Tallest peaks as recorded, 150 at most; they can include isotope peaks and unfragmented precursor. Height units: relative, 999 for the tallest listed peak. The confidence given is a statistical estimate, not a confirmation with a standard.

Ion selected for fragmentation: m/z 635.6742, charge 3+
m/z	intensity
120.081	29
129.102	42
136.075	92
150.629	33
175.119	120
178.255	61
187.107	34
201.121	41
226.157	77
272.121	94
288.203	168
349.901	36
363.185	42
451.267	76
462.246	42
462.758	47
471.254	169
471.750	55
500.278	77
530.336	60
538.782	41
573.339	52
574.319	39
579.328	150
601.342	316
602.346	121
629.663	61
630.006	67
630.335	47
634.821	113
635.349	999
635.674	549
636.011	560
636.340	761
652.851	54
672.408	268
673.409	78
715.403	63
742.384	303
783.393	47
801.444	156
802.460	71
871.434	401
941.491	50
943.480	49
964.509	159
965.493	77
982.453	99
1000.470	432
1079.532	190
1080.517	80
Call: RITETPKDYEAAIELR - 99%
Molecular formula: C83H137N23O28; Calculated monoisotopic mass: 1904.0003 Da; Intensity explained: 55%; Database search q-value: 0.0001; Neutral mass: 1904.001 Da; Stretches of unproven order: R1-E4, P6-K7, I13-E14
Fragment matches: {"136.075": "imm(Y)", "175.119": "y1", "226.157": "internal PK", "288.203": "y2", "462.246": "b8-H2O 2+", "471.254": "b8 2+", "500.278": "b4", "530.336": "y4", "573.339": "a5", "601.342": "b5", "602.346": "b5 isotope", "629.663": "precursor-H2O 3+", "630.006": "precursor-NH3 3+", "630.335": "precursor-NH3 3+ isotope", "635.674": "precursor 3+", "636.011": "precursor 3+ isotope", "636.340": "precursor 3+ 2nd isotope", "652.851": "y11 2+", "672.408": "y6", "673.409": "y6 isotope", "801.444": "y7", "941.491": "b8", "964.509": "y8", "1079.532": "y9"}
Likely interfering peptide: GDVEEYQYLR/2 at m/z 636.30, with y3 451.267, y4 579.328, y5 742.384, y6 871.434, y7 1000.470

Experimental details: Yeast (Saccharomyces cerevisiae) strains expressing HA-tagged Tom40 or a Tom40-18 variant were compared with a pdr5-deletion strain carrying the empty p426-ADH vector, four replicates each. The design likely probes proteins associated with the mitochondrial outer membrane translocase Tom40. Sample details: organism: Saccharomyces cerevisiae. The digest was prepared with trypsin. These are HCD spectra.